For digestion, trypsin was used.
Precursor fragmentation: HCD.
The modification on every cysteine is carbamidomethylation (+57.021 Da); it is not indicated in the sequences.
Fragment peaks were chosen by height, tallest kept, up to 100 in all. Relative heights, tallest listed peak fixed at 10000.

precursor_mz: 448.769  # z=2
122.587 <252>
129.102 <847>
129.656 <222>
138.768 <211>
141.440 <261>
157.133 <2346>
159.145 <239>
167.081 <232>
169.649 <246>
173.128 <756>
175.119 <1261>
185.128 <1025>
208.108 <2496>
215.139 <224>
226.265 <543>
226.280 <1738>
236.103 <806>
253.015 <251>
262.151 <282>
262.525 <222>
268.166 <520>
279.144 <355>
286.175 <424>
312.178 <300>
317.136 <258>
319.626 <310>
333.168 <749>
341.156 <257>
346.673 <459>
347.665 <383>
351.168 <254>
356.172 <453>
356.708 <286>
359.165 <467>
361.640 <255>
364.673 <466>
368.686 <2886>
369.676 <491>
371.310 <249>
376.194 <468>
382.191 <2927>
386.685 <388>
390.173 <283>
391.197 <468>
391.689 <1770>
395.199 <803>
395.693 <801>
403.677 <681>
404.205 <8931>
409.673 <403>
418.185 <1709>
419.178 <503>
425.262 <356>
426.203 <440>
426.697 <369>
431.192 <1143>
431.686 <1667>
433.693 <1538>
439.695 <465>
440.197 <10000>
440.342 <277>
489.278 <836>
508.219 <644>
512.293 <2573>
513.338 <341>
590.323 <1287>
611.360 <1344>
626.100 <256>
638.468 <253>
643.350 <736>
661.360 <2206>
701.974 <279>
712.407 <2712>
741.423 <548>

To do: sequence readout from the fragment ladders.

Neutral precursor mass: 895.523 Da, from m/z 448.769 at charge 2+.

y series read C-terminus first; origin at water plus a proton (19.018):
y1 175.119: +156.101 = R
y2 312.178: +137.059 = H
y3 425.262: +113.084 = L/I
y4 512.293: +87.031 = S
y5 611.360: +99.067 = V
y6 712.407: +101.047 = T
Gap between the last y ion and the whole peptide (MH+): 184.12 = a gap (could be A + L/I, in either order)

In the b series, reading runs from the N-terminus and begins at a proton (1.007):
b2 185.128: +184.121 = a gap (could be A + L/I, in either order)
b3 286.175: +101.047 = T

Reading, N- to C-terminus: (184.121 Da)TVSLHR (unresolved stretches are given as masses). Mass does not tell L from I, so L stands for either.

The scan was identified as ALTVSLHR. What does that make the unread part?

The gap of 184.121 is AL, calculated 184.121.
The whole peptide comes to 895.524 Da, against 895.523 measured.

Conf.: 99%
Identified fragments:
a2: 157.133
y1: 175.119
b2: 185.128
b3-H2O: 268.166
b3: 286.175
y2: 312.178
y6^2: 356.708
y3: 425.262
y4: 512.293
y5: 611.360
y6: 712.407